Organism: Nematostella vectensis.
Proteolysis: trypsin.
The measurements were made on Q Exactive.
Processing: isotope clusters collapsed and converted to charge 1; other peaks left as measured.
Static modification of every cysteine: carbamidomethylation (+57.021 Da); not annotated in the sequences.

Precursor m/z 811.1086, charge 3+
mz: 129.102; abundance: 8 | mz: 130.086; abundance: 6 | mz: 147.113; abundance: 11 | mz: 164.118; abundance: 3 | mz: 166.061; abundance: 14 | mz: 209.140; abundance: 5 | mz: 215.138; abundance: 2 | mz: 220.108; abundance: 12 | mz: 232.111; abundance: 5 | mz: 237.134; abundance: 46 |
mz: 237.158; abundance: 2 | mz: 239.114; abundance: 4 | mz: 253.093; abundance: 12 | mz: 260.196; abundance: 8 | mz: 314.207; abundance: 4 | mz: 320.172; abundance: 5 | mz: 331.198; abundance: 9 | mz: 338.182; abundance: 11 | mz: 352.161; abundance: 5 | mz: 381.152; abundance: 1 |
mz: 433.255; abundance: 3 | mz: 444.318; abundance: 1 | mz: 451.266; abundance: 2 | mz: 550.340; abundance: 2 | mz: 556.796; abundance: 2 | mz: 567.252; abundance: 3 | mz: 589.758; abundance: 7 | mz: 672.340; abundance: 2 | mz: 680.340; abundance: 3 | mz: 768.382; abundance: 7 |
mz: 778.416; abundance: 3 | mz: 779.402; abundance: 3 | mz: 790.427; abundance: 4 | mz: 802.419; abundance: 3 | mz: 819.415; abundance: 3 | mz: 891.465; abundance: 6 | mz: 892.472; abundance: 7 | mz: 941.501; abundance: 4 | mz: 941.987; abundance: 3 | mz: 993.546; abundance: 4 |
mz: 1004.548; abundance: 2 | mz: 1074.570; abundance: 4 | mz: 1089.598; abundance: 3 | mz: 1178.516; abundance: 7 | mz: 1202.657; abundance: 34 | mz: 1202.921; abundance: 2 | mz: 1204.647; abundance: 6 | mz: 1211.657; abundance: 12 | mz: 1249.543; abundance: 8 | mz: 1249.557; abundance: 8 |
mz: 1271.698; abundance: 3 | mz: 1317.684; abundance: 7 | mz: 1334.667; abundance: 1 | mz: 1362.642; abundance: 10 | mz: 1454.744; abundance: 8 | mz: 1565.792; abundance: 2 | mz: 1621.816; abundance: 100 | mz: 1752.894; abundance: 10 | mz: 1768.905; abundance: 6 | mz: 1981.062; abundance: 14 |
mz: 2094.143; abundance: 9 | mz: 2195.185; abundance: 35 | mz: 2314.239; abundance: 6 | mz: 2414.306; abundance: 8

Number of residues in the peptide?
It has 21 residues.

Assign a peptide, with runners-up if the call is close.
VHTIVISVQHDPTITMENLRK 99%

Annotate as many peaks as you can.
* 129.102 = y1-H2O
* 130.086 = y1-NH3
* 147.113 = y1
* 209.140 = a2
* 215.138 = internal TI
* 237.134 = b2
* 239.114 = internal HT
* 253.093 = internal HD
* 314.207 = internal TIV
* 320.172 = b3-H2O
* 338.182 = b3
* 381.152 = internal QHD
* 433.255 = b4-H2O
* 451.266 = b4
* 550.340 = b5
* 790.427 = y6
* 891.465 = y7
* 941.501 = y16²⁺
* 1004.548 = y8
* 1202.657 = y10
* 1211.657 = b11-H2O
* 1317.684 = y11
* 1454.744 = y12
* 1768.905 = y15
* 1981.062 = y17
* 2094.143 = y18
* 2195.185 = y19
* 2314.239 = y20-H2O

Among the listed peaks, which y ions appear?
y1, y6, y7, y8, y10, y11, y12, y15, y16, y17, y18 and y19.